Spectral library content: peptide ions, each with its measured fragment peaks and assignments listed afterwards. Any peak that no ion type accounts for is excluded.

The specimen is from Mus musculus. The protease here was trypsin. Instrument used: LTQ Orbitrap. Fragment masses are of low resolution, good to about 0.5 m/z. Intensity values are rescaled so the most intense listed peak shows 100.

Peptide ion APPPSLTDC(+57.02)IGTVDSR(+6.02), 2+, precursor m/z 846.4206
762.47, int 100 y14^2
1523.82, int 24 y14
810.97, int 23 y15^2
1424.61, int 12 b14
802.39, int 11 y15-H2O^2 or y15-NH3^2
913.50, int 10 y8
761.32, int 7 b8-H2O
664.30, int 7 b7
1426.68, int 7 y13
268.17, int 6 y2
535.26, int 6 a6
753.37, int 5 y7
779.31, int 5 b8
1129.49, int 5 y10
640.47, int 4 y6
1028.59, int 3 y9
422.24, int 2 a5
1052.59, int 2 b10
1309.70, int 2 b13
1505.72, int 1 y14-H2O
1524.78, int 1 y14+i
563.26, int 1 b6
Estimated confidence: high

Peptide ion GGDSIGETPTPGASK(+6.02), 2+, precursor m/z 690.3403
681.32, int 100 prec-H2O^2
950.58, int 79 y10
663.53, int 48 y7
465.36, int 33 y5
764.52, int 32 y8
915.40, int 22 b10
897.45, int 20 b10-H2O
699.35, int 18 b8-H2O
430.14, int 15 b5
616.10, int 15 b7
893.55, int 12 y9
575.82, int 11 y12^2
1140.41, int 10 b13
598.37, int 10 b7-H2O
717.19, int 10 b8
469.24, int 4 b6-H2O
994.44, int 4 b11-H2O
412.35, int 3 b5-H2O
1227.43, int 3 b14
1122.46, int 3 b13-H2O
240.15, int 3 y2
1063.58, int 3 y11
645.37, int 3 y7-H2O
223.08, int 3 y2-NH3
932.43, int 3 y10-H2O
Estimated confidence: high

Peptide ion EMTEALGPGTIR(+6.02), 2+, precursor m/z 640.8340
606.38, int 100 y6
631.73, int 34 prec-H2O^2
549.33, int 32 y5
544.09, int 20 b5-H2O
719.48, int 19 y7
675.32, int 19 b6
790.41, int 10 y8
732.27, int 10 b7
714.22, int 8 b7-H2O
294.25, int 6 y2
1020.67, int 6 y10
395.35, int 5 y3
919.67, int 4 y9
886.46, int 4 b9
550.44, int 4 y5+i
987.51, int 3 b10
1100.47, int 3 b11
Estimated confidence: high